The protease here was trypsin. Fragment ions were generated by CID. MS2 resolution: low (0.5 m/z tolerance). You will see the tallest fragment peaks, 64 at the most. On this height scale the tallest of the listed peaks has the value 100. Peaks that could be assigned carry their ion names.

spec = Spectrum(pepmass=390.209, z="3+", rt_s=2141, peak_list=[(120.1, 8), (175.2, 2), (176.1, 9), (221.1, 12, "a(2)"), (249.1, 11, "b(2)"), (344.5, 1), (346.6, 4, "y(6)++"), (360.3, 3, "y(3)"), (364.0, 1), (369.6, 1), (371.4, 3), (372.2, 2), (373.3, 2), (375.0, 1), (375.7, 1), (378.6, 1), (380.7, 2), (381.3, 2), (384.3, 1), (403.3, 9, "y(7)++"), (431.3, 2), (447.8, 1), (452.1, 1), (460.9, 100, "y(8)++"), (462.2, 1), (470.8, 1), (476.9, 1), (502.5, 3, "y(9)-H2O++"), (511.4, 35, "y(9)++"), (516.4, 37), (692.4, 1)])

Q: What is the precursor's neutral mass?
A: 1167.605 Da = 3 × (m/z − 1.00728).

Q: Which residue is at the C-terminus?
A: R, arginine.

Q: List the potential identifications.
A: FTDINFAGKR - 99%